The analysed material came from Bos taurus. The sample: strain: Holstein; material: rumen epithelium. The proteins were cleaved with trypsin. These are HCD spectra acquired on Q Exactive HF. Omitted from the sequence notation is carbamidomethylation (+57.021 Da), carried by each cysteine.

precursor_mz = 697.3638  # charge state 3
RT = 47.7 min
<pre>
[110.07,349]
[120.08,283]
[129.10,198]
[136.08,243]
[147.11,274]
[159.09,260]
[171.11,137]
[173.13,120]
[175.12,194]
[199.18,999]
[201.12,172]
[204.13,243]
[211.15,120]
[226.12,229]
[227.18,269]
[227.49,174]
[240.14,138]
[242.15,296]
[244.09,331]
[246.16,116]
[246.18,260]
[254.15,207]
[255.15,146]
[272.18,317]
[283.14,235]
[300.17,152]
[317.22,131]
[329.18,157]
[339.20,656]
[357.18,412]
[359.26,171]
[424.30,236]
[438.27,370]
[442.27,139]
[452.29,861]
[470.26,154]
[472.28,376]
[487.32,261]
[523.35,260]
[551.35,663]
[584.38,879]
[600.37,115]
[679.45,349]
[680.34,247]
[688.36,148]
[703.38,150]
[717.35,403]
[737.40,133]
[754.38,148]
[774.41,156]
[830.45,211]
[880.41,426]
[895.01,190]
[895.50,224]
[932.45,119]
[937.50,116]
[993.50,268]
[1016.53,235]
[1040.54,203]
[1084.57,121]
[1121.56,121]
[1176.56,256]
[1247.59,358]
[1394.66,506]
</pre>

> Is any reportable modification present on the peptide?
Negative.

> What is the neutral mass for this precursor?
Neutral mass: 2089.070 Da; formula: (m/z − 1.00728) × 3.

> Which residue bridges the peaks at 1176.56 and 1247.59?
A gap of 71.03 fits alanine (A), residue mass 71.04.

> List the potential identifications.
ILGADLIFACGETEKPEVK
Probability: 99%
Other possibilities: none in contention

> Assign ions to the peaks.
ion	m/z
imm(F)	120.08
y1-H2O	129.10
y1	147.11
a2	199.18
b2	227.18
LGA internal	242.15
GAD internal	244.09
y2	246.18
LGAD internal	357.18
b5	470.26
y4	472.28
y5	600.37
y13++	754.38
y17++	932.45
y9	1016.53
y10	1176.56
y11	1247.59
y12	1394.66

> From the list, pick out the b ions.
b2 and b5.

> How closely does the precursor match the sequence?
The theoretical value, m/z 697.3661, yields a relative error of -3.3 ppm.

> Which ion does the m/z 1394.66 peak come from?
Peak at m/z 1394.66, assigned y12: the last 12 residues (FACGETEKPEVK), charge 1+.

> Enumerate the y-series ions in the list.
y1, y2, y4, y5, y9, y10, y11, y12, y13 and y17.